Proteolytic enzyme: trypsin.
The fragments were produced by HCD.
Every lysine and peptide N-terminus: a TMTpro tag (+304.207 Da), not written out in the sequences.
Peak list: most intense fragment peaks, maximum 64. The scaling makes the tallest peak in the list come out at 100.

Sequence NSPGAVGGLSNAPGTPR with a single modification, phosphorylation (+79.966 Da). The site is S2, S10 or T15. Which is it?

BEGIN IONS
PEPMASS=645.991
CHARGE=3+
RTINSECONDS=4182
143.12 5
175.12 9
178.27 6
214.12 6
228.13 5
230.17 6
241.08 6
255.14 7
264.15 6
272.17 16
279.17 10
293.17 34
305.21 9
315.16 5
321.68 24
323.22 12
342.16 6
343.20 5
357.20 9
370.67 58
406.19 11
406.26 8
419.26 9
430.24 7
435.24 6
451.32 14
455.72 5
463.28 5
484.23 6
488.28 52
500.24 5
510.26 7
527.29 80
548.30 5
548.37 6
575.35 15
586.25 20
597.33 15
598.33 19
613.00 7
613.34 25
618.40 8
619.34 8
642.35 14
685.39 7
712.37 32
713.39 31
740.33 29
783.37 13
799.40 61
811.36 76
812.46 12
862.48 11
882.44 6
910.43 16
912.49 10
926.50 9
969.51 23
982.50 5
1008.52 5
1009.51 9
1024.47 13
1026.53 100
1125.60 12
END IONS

The site turns out to be S2: NS[Phospho]PGAVGGLSNAPGTPR. With the modification on S2 there is a fit to y8 at 799.40, b5 at 811.36 and y11 at 1026.53; with it on S10 there is not. The evidence from y5 at 527.29, b5 at 811.36 and y11 at 1026.53 fits S2 and not T15.

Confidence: secure
Marked peaks:
- 175.12: y1
- 214.12: internal-VGG
- 228.13: internal-GAV
- 255.14: y2-NH3
- 264.15: y5^2
- 272.17: y2
- 305.21: intact tag
- 315.16: internal-LSN
- 419.26: b1
- 430.24: y4
- 488.28: b2-H3PO4
- 510.26: y5-NH3
- 527.29: y5
- 586.25: b2
- 598.33: y6
- 613.34: precursor-H3PO4^3
- 642.35: b4-H3PO4
- 712.37: y7
- 713.39: b5-H3PO4
- 740.33: b4
- 783.37: a5
- 799.40: y8
- 811.36: b5
- 812.46: b6-H3PO4
- 882.44: a6
- 910.43: b6
- 912.49: y9
- 926.50: b8-H3PO4
- 969.51: y10
- 1008.52: y11-H2O
- 1009.51: y11-NH3
- 1024.47: b8
- 1026.53: y11
- 1125.60: y12